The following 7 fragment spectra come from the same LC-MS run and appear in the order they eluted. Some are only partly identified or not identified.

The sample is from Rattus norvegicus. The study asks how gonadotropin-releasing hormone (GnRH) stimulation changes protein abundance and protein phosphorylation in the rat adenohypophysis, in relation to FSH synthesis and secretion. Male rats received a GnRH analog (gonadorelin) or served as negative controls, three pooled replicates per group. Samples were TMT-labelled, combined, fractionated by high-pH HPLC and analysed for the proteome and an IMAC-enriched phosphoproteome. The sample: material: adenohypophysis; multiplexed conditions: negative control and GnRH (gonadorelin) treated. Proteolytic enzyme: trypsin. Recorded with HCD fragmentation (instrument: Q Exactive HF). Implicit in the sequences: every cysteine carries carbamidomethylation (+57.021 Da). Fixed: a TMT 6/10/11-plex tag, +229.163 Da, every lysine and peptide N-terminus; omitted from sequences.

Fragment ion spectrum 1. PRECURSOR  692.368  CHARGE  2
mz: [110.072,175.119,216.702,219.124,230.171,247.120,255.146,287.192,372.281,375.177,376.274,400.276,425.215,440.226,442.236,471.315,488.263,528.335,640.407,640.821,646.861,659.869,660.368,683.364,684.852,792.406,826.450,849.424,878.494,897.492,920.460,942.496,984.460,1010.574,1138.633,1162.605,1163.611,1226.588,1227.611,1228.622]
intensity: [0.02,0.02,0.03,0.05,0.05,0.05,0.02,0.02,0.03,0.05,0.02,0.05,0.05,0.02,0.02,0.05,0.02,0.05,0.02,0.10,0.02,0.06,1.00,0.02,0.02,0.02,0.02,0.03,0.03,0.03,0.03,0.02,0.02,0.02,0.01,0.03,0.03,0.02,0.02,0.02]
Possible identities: {"GLAGPP(ox)GM(ox)P(ox)GPR": "60%", "GLAGP(ox)P(ox)GMP(ox)GPR": "10%"}
Labelled peaks (top candidate):
m/z 175.119: y1
m/z 442.236: y4
m/z 984.460: y10
m/z 287.192: b1
m/z 400.276: b2
m/z 471.315: b3
m/z 528.335: b4
m/z 942.496: b8
m/z 255.146: y2-17
m/z 425.215: y4-17
m/z 792.406: y8-64
m/z 849.424: y9-64
m/z 920.460: y10-64
m/z 878.494: b8-64
m/z 372.281: a2
m/z 660.368: p-64^2
m/z 683.364: p-18^2
m/z 230.171: cleaved tag

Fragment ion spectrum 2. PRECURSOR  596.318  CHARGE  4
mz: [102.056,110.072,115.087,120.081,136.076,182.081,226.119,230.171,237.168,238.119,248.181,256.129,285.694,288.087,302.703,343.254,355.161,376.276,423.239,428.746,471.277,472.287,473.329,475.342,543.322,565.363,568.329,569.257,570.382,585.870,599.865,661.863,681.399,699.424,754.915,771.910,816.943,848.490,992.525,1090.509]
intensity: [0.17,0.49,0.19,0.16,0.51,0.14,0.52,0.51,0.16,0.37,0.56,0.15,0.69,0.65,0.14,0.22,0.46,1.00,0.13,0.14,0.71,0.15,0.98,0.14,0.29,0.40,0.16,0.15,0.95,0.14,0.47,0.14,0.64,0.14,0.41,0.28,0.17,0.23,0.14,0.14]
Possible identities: {"SAT(ph)PPPTEPASLPQEPPK": "70%", "S(ph)ATPPPTEPASLPQEPPK": "15%"}
Labelled peaks (top candidate):
m/z 376.276: y1
m/z 473.329: y2
m/z 237.168: y2^2
m/z 570.382: y3
m/z 285.694: y3^2
m/z 699.424: y4
m/z 569.257: b3
m/z 1090.509: b8
m/z 471.277: b3-98
m/z 568.329: b4-98
m/z 992.525: b8-98
m/z 238.119: int(PAS-18)
m/z 256.129: int(PAS)
m/z 355.161: int(PQE)
m/z 102.056: imm E
m/z 230.171: cleaved tag

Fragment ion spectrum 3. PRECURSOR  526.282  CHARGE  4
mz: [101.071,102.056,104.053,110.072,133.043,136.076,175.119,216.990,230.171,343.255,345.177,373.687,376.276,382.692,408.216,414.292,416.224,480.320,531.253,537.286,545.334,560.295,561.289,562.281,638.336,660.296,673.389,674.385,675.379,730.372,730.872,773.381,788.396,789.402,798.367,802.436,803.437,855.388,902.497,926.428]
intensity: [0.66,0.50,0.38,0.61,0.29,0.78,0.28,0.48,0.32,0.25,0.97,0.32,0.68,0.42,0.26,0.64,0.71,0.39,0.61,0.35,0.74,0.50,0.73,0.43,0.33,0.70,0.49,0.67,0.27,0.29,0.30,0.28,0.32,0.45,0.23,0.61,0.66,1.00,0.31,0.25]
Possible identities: {"LHYGDLTDSTCLVK + a sodium ion in place of a proton (+21.982 Da) (site open)": "40%"}
Labelled peaks:
m/z 376.276: y1
m/z 537.286: y7^2
m/z 730.372: y11^2
m/z 343.255: b1
m/z 480.320: b2
m/z 408.216: b5^2
m/z 110.072: imm H
m/z 133.043: imm C(cam)
m/z 136.076: imm Y
m/z 230.171: cleaved tag
m/z 730.872: y11^2 iso1

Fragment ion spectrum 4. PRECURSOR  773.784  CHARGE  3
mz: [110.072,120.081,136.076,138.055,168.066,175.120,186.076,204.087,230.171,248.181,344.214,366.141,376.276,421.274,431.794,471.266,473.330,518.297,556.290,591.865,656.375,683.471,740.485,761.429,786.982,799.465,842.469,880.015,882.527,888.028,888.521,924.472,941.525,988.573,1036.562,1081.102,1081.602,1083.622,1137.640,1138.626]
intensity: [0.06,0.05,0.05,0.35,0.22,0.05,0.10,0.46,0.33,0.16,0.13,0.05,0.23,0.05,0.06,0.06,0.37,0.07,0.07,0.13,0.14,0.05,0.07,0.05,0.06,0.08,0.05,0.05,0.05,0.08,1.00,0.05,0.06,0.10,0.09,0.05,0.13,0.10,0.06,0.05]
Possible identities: {"NPDVGLKPVW(diox)YSPK": "35%"}
Labelled peaks:
m/z 376.276: y1
m/z 473.330: y2
m/z 882.527: y11^2
m/z 988.573: y13^2
m/z 344.214: b1
m/z 556.290: b3
m/z 591.865: b7^2
m/z 924.472: y5-17
m/z 136.076: imm Y
m/z 230.171: cleaved tag

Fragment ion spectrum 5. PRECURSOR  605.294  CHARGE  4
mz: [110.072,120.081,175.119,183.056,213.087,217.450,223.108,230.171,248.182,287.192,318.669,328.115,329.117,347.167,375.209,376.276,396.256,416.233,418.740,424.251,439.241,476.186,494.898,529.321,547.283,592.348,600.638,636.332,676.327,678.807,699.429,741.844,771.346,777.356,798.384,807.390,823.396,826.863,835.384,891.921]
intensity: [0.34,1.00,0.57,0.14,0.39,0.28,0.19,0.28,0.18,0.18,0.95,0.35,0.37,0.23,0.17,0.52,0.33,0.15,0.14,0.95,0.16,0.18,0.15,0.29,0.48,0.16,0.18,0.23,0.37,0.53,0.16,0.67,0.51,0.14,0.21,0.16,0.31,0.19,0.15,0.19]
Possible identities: {"GHPDLQGQPADDIFESIGDR plus a sodium ion in place of a proton (+21.982 Da), site not determined": "90%"}
Labelled peaks:
m/z 175.119: y1
m/z 347.167: y3
m/z 547.283: y5
m/z 676.327: y6
m/z 823.396: y7
m/z 678.807: y12^2
m/z 771.346: y14^2
m/z 835.384: y15^2
m/z 891.921: y16^2
m/z 287.192: b1
m/z 424.251: b2
m/z 636.332: b4
m/z 318.669: b4^2
m/z 375.209: b5^2
m/z 439.241: b6^2
m/z 741.844: b12^2
m/z 798.384: b13^2
m/z 826.863: y15-17^2
m/z 396.256: a2
m/z 213.087: int(PD)
m/z 110.072: imm H
m/z 120.081: imm F
m/z 230.171: cleaved tag

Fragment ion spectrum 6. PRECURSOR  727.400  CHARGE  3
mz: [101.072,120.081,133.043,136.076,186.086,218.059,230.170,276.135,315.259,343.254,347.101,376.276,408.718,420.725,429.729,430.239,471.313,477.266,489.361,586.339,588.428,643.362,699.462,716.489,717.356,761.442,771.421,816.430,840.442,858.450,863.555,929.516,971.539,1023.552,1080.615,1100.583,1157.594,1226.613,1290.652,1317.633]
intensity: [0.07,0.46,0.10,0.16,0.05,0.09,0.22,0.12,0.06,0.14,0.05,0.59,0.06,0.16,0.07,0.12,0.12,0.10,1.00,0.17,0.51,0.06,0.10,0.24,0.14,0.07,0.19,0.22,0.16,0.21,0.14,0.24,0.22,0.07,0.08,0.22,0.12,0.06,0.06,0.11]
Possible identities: {"IQN(deam)GQSLEGCFQVIK": "99%"}
Labelled peaks:
m/z 376.276: y1
m/z 489.361: y2
m/z 588.428: y3
m/z 716.489: y4
m/z 863.555: y5
m/z 1080.615: y7
m/z 343.254: b1
m/z 471.313: b2
m/z 586.339: b3
m/z 643.362: b4
m/z 771.421: b5
m/z 858.450: b6
m/z 971.539: b7
m/z 1100.583: b8
m/z 1157.594: b9
m/z 1317.633: b10
m/z 699.462: y4-17
m/z 840.442: b6-18
m/z 315.259: a1
m/z 186.086: int(GQ)
m/z 218.059: int(GC)
m/z 276.135: int(FQ)
m/z 347.101: int(EGC)
m/z 101.072: imm Q
m/z 120.081: imm F
m/z 133.043: imm C(cam)
m/z 230.170: cleaved tag

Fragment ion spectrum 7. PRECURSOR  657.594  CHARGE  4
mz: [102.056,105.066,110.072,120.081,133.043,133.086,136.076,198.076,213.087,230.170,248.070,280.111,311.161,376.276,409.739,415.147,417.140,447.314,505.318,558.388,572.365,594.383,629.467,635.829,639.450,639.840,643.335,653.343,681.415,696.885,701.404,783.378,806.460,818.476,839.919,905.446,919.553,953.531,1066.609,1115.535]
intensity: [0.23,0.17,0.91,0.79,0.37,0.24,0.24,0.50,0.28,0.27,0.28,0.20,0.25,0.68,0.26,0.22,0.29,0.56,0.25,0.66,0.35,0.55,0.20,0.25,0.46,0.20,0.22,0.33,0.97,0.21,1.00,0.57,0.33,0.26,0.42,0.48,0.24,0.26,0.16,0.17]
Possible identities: {"AIGTEPDSDVLSEIMHSFAK, carrying a sodium ion in place of a proton (+21.982 Da) at an undetermined site": "40%"}
Labelled peaks:
m/z 376.276: y1
m/z 447.314: y2
m/z 594.383: y3
m/z 681.415: y4
m/z 818.476: y5
m/z 409.739: y5^2
m/z 639.840: y9^2
m/z 572.365: b4
m/z 701.404: b5
m/z 213.087: int(PD)
m/z 102.056: imm E
m/z 110.072: imm H
m/z 120.081: imm F
m/z 230.170: cleaved tag